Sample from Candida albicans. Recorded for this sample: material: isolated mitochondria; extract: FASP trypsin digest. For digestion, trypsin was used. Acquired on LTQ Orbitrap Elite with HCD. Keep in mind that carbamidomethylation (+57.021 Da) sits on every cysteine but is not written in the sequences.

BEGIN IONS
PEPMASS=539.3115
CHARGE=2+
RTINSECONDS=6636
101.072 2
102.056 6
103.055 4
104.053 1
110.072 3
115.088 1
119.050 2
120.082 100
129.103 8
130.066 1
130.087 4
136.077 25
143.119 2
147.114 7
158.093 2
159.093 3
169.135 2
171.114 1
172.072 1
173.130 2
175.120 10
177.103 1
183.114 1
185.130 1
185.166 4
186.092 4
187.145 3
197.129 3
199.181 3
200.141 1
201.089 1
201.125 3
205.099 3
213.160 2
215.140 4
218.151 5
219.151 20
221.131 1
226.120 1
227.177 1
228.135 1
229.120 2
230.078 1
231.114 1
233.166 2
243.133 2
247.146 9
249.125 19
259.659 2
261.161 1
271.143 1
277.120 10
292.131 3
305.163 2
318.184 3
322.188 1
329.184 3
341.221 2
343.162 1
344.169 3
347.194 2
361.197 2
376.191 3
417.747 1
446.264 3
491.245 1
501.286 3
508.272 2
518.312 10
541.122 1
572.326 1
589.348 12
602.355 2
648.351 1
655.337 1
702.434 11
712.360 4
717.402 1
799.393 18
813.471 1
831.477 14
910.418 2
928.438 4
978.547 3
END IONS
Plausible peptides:
1) VFEIAPVFR - 99%
PTMs: none
Molecular formula: C53H80N12O12
Monoisotopic mass: 1076.6019 Da
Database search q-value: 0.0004
Protein: Aspartate--tRNA ligase, cytoplasmic (DPS1-1, Q59UF7)
Residues: 338-346
Organism: Candida albicans
Assignments:
* 102.056 = imm E
* 120.082 = imm F
* 158.093 = y1-17
* 169.135 = internal-PV-28
* 175.120 = y1
* 185.130 = internal-IA
* 197.129 = internal-PV
* 215.140 = internal-EI-28
* 219.151 = a2
* 243.133 = internal-EI
* 247.146 = b2
* 259.659 = y4(2+)
* 305.163 = y2-17
* 322.188 = y2
* 376.191 = b3
* 501.286 = y4-17
* 518.312 = y4
* 572.326 = y5-17
* 589.348 = y5
* 702.434 = y6
* 813.471 = y7-18
* 831.477 = y7
* 978.547 = y8
Looks chimeric with: FESGFFWR (2+), giving b2 277.120, y3 508.272, y4 655.337, y5 712.360, y6 799.393, y7 928.438